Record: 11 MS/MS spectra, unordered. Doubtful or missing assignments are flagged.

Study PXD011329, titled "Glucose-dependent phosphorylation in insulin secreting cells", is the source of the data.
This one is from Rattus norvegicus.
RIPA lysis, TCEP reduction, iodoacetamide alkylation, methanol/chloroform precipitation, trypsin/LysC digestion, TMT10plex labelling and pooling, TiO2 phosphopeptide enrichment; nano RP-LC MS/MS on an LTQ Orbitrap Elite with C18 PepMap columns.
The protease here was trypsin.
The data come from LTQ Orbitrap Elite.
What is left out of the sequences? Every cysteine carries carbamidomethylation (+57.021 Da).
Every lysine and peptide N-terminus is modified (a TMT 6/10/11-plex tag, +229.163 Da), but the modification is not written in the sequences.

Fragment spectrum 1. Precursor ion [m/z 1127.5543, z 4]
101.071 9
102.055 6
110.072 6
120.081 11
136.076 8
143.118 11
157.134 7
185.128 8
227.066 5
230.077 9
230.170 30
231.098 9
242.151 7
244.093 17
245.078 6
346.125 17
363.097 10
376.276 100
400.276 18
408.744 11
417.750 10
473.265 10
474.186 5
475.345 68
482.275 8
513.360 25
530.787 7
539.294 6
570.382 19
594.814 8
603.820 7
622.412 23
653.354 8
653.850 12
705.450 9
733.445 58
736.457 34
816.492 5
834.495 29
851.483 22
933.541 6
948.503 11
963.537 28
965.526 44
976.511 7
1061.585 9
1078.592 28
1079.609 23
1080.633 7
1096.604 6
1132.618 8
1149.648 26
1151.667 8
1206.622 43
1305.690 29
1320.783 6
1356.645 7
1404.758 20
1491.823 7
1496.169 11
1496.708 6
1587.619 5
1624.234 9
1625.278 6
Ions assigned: 376.276 = y1, 230.170 = intact tag, 834.495 = b5, 1305.690 = b10, 120.081 = Imm-F, 101.071 = Imm-Q, 136.076 = Imm-Y, 102.055 = Imm-E, 816.492 = b5-H2O
Possible peptides:
* LYSLQSDPATYCNEPDGPPELFDAWLSRFCLEEK with an M+1 precursor (50%)
* LYSLQSDPATYCN[+0.9840]EPDGPPELFDAWLSRFCLEEK (5%)
A deamidated peptide is hard to tell from a heavier isotope of the unmodified one.

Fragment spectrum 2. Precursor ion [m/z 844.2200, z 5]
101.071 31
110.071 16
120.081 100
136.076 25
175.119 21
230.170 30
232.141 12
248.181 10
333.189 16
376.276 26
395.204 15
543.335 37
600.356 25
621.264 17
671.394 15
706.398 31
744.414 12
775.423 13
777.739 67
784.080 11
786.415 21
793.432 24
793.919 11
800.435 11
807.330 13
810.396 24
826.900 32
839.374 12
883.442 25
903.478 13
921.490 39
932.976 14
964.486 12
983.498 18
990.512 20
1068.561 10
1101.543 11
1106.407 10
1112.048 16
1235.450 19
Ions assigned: 120.081 = Imm-F, 826.900 = y14++, 101.071 = Imm-Q, 230.170 = intact tag, 600.356 = b4, 883.442 = y15++, 175.119 = y1, 786.415 = b6, 990.512 = b8, 983.498 = y17++, 110.071 = Imm-H, 1112.048 = y19++, 333.189 = y3, 671.394 = b5, 932.976 = y16++, 964.486 = y8, 1101.543 = y9
Possible peptides:
* VDGVADGFTGSGQQTGTSVEQTVIAQSQHHQQFLDASR with an M+1 precursor (85%)

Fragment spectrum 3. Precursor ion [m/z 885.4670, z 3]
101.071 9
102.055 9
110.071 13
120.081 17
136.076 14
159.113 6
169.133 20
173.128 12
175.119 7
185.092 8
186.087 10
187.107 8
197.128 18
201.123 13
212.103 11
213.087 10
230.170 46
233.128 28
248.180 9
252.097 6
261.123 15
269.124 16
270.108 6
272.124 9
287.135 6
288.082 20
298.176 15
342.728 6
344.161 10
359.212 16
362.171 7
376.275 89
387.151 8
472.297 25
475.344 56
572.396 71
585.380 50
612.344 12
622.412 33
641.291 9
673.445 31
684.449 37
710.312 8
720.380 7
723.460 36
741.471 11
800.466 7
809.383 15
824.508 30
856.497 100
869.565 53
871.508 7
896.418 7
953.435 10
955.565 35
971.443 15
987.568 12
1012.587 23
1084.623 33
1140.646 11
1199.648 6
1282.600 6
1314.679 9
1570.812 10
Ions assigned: 376.275 = y1, 572.396 = y3, 475.344 = y2, 869.565 = y6, 230.170 = intact tag, 673.445 = y4, 288.082 = N[+0.9840]GD internal, 809.383 = b5-H2O, 298.176 = PVT internal, 971.443 = b7, 953.435 = b7-H2O, 641.291 = b3, 272.124 = VN[+0.9840]G internal, 102.055 = Imm-E, 710.312 = b4-H2O, 387.151 = VN[+0.9840]GD internal, 896.418 = b6-H2O, 1282.600 = b10-H2O
Possible peptides:
* S[+79.9663]LMSVSGIESVN[+0.9840]GDVPVTPVK (60%)
* S[+79.9663]LMSVSGIESVNGDVPVTPVK with an M+1 precursor (25%)
A deamidated peptide is hard to tell from a heavier isotope of the unmodified one.

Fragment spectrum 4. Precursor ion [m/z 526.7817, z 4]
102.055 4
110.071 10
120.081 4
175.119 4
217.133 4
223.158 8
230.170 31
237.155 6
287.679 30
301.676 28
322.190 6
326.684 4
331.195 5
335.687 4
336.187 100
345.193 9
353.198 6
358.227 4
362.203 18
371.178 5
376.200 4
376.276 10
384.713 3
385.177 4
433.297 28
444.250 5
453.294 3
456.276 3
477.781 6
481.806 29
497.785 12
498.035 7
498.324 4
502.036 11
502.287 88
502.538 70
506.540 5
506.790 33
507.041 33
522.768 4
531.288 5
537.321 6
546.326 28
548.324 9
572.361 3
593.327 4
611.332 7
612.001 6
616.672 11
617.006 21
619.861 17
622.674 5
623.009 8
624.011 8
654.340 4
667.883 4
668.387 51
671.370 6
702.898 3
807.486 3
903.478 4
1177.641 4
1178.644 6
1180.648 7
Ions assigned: 336.187 = b4-H3PO4++, 502.287 = precursor-H3PO4++++, 502.538 = precursor-H3PO4++++ isotope, 668.387 = y8++, 230.170 = intact tag, 481.806 = y5++, 301.676 = b3++, 433.297 = y2, 546.326 = y6++, 619.861 = y7++, 376.276 = y1, 548.324 = y3, 237.155 = b2++, 671.370 = b4-H3PO4, 537.321 = y6-H2O++, 522.768 = b7-H3PO4++, 102.055 = Imm-E, 903.478 = PFEGKN[+0.9840] internal, 120.081 = Imm-F, 385.177 = b4++, 453.294 = y4++, 702.898 = y9-H3PO4++, 456.276 = b2-NH3, 384.713 = b5-H3PO4++
Possible peptides:
* RSES[+79.9663]PFEGKN[+0.9840]GK (90%)

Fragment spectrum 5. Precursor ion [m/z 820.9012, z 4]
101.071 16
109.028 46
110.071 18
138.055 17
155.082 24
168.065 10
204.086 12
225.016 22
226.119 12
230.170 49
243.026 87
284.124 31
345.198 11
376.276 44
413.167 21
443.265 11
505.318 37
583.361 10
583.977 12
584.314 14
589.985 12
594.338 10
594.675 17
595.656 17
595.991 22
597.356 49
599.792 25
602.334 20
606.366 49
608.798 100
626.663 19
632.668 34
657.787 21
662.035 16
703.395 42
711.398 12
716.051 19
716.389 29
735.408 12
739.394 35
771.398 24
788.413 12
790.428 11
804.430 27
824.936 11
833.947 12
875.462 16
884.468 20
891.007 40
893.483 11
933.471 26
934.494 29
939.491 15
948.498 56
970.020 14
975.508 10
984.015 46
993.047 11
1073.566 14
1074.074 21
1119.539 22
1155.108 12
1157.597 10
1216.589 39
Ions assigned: 608.798 = y9-H3PO4++, 948.498 = b14++, 597.356 = b7++, 230.170 = intact tag, 606.366 = y3, 984.015 = b15++, 376.276 = y1, 703.395 = b9++, 1216.589 = y9-H3PO4, 505.318 = y2, 739.394 = b5, 632.668 = b14+++, 284.124 = PGE internal, 804.430 = y5-H3PO4, 933.471 = y6-H3PO4, 155.082 = PG internal, 1119.539 = y8-H3PO4, 413.167 = PGEE internal, 657.787 = y9++, 602.334 = b4, 884.468 = b13++, 110.071 = Imm-H, 875.462 = b13-H2O++, 101.071 = Imm-Q, 939.491 = b14-H2O++, 226.119 = APG internal, 735.408 = y4, 833.947 = b12++, 589.985 = b13+++, 711.398 = a5, 345.198 = b1, 824.936 = b12-H2O++, 790.428 = b11++, 975.508 = b15-NH3++
Possible peptides:
* N[+0.9840]GLSHPKPDSSSTQAPGEES[+79.9663]ETEK (90%)

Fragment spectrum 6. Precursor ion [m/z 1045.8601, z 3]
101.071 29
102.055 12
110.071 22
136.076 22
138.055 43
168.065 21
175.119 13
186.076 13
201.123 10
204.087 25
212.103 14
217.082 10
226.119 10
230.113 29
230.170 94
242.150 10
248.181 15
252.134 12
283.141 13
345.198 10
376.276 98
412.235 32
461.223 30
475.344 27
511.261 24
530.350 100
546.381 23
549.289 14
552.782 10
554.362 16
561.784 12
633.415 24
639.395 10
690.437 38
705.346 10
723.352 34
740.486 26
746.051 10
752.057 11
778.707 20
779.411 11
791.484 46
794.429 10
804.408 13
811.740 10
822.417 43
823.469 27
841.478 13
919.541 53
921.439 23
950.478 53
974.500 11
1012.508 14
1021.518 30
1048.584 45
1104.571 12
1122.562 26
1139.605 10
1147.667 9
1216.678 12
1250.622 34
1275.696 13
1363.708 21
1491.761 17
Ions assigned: 376.276 = y1, 230.170 = intact tag, 950.478 = b7, 919.541 = y8, 791.484 = y6, 1048.584 = y9, 822.417 = b6, 690.437 = y5, 723.352 = b5, 1250.622 = b10, 1021.518 = b8, 101.071 = Imm-Q, 230.113 = TQ internal, 475.344 = y2, 1122.562 = b9, 633.415 = y4, 546.381 = y3, 1363.708 = b11, 1491.761 = b12, 212.103 = TQ-H2O internal, 549.289 = b3, 804.408 = b6-H2O, 1216.678 = y11-H2O, 102.055 = Imm-E, 705.346 = b5-H2O, 345.198 = b1, 242.150 = QL internal, 794.429 = a6
Possible peptides:
* N[+0.9840]GFSSVQATQLQTT[+79.9663]QSVEGATGSAVK (90%)

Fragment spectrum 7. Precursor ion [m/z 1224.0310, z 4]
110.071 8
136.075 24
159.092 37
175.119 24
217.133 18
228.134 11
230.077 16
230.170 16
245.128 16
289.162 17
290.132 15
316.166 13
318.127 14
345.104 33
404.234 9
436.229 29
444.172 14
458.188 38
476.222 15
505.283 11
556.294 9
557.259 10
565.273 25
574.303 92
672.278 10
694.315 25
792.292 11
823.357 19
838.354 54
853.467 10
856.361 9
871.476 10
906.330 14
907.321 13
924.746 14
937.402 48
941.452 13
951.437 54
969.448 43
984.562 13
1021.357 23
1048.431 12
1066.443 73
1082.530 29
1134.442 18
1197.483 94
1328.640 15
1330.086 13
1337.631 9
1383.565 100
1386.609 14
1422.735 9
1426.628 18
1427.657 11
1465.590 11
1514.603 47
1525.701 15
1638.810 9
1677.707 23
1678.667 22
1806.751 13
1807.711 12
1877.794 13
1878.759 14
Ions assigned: 1383.565 = y10, 1197.483 = y9, 574.303 = b4-H3PO4, 1066.443 = y8, 951.437 = b7-H2O, 838.354 = b6-H2O, 937.402 = y7, 1514.603 = y11, 969.448 = b7, 458.188 = INDD internal, 159.092 = Imm-W, 345.104 = NDD internal, 436.229 = y3, 1082.530 = b8, 694.315 = y5, 565.273 = y4, 136.075 = Imm-Y, 175.119 = y1, 823.357 = y6, 1426.628 = b11, 217.133 = PF-CO internal, 289.162 = y2, 245.128 = PF internal, 230.077 = ND internal, 230.170 = intact tag, 1525.701 = b12, 290.132 = MW-CO internal, 924.746 = b23+++, 1386.609 = b23++, 444.172 = NDDV internal, 318.127 = MW internal, 941.452 = a7, 316.166 = PFA internal, 984.562 = b8-H3PO4, 1048.431 = y8-H2O, 505.283 = b3, 228.134 = IN internal, 672.278 = b4, 871.476 = b7-H3PO4, 1337.631 = b23-H3PO4++, 856.361 = b6, 404.234 = b2, 110.071 = Imm-H
Possible peptides:
* SSTS[+79.9663]PSIINDDVIIN[+0.9840]GHSHEEDNPFAEYMWMENEEEFNR (70%)
* SSTS[+79.9663]PSIINDDVIINGHSHEEDN[+0.9840]PFAEYMWMENEEEFNR (15%)

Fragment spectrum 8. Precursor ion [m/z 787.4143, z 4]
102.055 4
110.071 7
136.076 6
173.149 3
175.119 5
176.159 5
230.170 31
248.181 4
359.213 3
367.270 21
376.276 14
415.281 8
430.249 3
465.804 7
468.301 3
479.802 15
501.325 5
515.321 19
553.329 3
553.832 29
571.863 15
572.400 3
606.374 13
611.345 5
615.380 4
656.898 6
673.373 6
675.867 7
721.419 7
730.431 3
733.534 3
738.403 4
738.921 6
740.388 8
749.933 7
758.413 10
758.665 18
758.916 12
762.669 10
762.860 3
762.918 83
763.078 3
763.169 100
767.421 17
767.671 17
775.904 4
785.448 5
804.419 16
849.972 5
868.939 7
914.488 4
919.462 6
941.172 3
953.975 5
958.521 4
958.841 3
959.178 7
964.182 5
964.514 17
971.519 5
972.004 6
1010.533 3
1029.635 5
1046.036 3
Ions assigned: 763.169 = precursor-H3PO4++++ isotope, 762.918 = precursor-H3PO4++++, 230.170 = intact tag, 553.832 = y6++, 367.270 = y2++, 515.321 = b5++, 804.419 = y11++, 571.863 = b6++, 479.802 = b4++, 376.276 = y1, 606.374 = b7-H2O++, 415.281 = b3++, 740.388 = y9++, 749.933 = b10-H3PO4++, 675.867 = y8++, 721.419 = b9-H3PO4++, 868.939 = y12++, 972.004 = b14-H3PO4++, 656.898 = b8-H3PO4++, 953.975 = y14-H3PO4++, 611.345 = y7++, 1029.635 = b5, 849.972 = b12-H3PO4++, 785.448 = b11-H3PO4++, 102.055 = Imm-E, 615.380 = b7++, 775.904 = y10++, 914.488 = b13-H3PO4++, 1046.036 = y16-H3PO4++, 468.301 = y4++, 733.534 = y2
Possible peptides:
* KLEEALST[+79.9663]EGAEEN[+0.9840]GNSDKK (90%)

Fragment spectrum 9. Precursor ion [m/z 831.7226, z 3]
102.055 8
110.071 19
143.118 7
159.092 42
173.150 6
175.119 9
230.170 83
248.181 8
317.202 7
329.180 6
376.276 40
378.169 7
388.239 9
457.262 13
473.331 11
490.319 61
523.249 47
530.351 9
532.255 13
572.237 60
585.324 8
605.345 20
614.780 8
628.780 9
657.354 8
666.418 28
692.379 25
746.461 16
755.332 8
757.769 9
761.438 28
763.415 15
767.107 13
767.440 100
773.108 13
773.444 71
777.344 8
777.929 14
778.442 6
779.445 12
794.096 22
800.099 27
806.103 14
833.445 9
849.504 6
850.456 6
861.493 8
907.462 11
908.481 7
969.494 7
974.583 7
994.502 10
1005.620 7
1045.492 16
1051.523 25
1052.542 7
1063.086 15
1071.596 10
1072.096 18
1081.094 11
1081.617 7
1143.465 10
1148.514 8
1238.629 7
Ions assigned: 230.170 = intact tag, 490.319 = y2, 572.237 = b7++, 523.249 = b7-H3PO4++, 159.092 = Imm-W, 376.276 = y1, 692.379 = y4, 1051.523 = y9, 605.345 = y3, 1045.492 = b7-H3PO4, 763.415 = y5, 907.462 = y7, 1143.465 = b7, 994.502 = y8, 628.780 = b8++, 657.354 = b4-H3PO4, 755.332 = b4, 378.169 = b4++, 850.456 = y6, 329.180 = b4-H3PO4++
Possible peptides:
* RSS[+79.9663]DSWDIWGSGSASN[+0.9840]NK (75%)

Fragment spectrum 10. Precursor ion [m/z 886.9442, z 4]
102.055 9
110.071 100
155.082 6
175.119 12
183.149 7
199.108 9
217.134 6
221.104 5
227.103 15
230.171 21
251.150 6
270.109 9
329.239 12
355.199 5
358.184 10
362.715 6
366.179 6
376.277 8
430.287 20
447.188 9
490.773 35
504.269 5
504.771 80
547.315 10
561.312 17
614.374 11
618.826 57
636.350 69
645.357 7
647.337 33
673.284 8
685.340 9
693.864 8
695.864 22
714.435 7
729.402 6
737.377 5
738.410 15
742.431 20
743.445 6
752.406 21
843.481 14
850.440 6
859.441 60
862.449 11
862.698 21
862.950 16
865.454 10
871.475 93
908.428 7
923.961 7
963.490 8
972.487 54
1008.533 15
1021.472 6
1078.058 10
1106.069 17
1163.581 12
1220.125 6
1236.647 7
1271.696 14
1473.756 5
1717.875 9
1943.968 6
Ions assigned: 110.071 = Imm-H, 871.475 = b6, 504.771 = b7++, 636.350 = y9-H3PO4++, 859.441 = y13-H3PO4++, 618.826 = b9++, 972.487 = y15-H3PO4++, 647.337 = b10++, 695.864 = b11++, 230.171 = intact tag, 862.698 = precursor-H3PO4++++ isotope, 752.406 = b12++, 430.287 = b2, 742.431 = b5, 1106.069 = y18-H3PO4++, 561.312 = b8++, 862.950 = precursor-H3PO4++++ 2nd isotope, 227.103 = PE internal, 1008.533 = b7, 843.481 = a6, 1271.696 = y9-H3PO4, 175.119 = y1, 329.239 = b1, 1163.581 = y19-H3PO4++, 862.449 = precursor-H3PO4++++, 614.374 = b4, 865.454 = b14++, 358.184 = y3-H3PO4, 447.188 = PFSN[+0.9840] internal, 270.109 = DGP internal, 102.055 = Imm-E, 1717.875 = y13-H3PO4, 685.340 = y9++, 199.108 = TP internal, 693.864 = y10-H3PO4++, 673.284 = PEPFSN[+0.9840] internal, 1236.647 = b9, 923.961 = y14-H3PO4++, 908.428 = y13++, 714.435 = a5, 366.179 = HLD internal, 155.082 = GP internal, 251.150 = HL internal, 1220.125 = y20-H3PO4++, 1943.968 = y15-H3PO4, 1021.472 = y15++, 1473.756 = y11-H3PO4, 737.377 = y11-H3PO4++
Possible peptides:
* VTPSQEHLDGPLPEPFSN[+0.9840]GEIQKENS[+79.9663]R (90%)

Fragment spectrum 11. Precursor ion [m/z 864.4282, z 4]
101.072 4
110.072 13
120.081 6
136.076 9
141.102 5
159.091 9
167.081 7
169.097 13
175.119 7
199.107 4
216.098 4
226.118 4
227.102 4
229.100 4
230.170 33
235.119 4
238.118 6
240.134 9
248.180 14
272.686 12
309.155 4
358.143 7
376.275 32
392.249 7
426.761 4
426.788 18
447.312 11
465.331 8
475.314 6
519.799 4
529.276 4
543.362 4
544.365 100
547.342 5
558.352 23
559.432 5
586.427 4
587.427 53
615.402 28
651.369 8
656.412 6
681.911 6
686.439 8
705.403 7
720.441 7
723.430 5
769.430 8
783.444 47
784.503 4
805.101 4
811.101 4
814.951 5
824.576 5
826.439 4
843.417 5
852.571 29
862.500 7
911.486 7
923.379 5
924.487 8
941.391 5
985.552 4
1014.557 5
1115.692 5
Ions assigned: 544.365 = y3, 587.427 = b1, 230.170 = intact tag, 376.275 = y1, 852.571 = b4, 615.402 = y4, 558.352 = b7-H3PO4++, 426.788 = b4++, 169.097 = PA internal, 272.686 = y3++, 447.312 = y2, 240.134 = PAA internal, 159.091 = Imm-W, 686.439 = y5, 769.430 = b10++, 911.486 = b13-H3PO4++, 720.441 = b10-H3PO4++, 705.403 = b9++, 392.249 = y6++, 475.314 = b5++, 656.412 = b9-H3PO4++, 559.432 = a1, 1115.692 = b7-H3PO4, 141.102 = PA-CO internal, 824.576 = a4, 519.799 = y8-H3PO4++, 426.761 = y7-H3PO4++, 101.072 = Imm-Q, 216.098 = QS internal
Possible peptides:
* KPPAPPS[+79.9663]PVQSQS[+79.9663]PSTNWS[+79.9663]PAAPAK (80%)
* KPPAPPS[+79.9663]PVQS[+79.9663]QSPSTNWS[+79.9663]PAAPAK (10%)
The site of the modification is ambiguous.